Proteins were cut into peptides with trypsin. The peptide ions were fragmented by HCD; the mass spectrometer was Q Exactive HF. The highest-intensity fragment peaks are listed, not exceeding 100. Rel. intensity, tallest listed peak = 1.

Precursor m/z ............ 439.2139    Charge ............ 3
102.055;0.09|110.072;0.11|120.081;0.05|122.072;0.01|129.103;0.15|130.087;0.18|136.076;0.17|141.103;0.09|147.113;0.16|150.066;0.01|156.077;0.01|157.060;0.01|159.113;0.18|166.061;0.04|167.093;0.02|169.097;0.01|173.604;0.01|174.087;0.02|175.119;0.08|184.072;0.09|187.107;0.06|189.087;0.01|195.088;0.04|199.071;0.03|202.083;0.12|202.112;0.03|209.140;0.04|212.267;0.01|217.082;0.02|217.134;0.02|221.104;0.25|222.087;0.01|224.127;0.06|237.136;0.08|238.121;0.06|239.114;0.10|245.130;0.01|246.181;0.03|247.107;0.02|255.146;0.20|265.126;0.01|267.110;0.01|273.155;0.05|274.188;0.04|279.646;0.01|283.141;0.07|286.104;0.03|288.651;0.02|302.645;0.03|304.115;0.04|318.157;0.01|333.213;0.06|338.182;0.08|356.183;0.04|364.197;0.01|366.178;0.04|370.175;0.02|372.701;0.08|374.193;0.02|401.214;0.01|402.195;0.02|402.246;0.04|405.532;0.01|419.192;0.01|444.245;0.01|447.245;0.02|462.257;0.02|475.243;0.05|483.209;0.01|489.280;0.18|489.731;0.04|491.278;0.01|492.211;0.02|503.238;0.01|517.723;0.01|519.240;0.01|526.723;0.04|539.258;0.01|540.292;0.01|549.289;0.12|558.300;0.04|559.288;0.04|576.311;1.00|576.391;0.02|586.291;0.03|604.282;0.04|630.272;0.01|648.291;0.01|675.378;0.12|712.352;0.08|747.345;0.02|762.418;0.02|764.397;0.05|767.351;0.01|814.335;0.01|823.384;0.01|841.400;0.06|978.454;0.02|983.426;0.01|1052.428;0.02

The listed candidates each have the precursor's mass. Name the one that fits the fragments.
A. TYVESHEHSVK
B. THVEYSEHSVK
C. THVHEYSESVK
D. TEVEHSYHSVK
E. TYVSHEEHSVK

C
Match counts for b and y ions: 5 for A, 10 for B, 19 for C, 5 for D and 5 for E.

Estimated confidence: 99%
Ions assigned: 102.06 imm E, 110.07 imm H, 129.10 y1-H2O, 130.09 y1-NH3, 136.08 imm Y, 147.11 y1, 221.10 b2-H2O, 238.12 b4++, 239.11 b2, 246.18 y2, 286.10 int. SES-H2O, 302.65 b5++, 304.12 int. SES, 333.21 y3, 338.18 b3, 366.18 int. VHE, 374.19 int. HVH, 405.53 y10+++, 444.25 y4-H2O, 447.25 a4, 462.26 y4, 475.24 b4, 483.21 b8-H2O++, 489.73 y8++, 492.21 b8++, 503.24 int. HVHE, 526.72 b9-H2O++, 539.26 y9++, 549.29 y5, 604.28 b5, 712.35 y6, 767.35 b6, 823.38 y7-H2O, 841.40 y7, 978.45 y8, 983.43 b8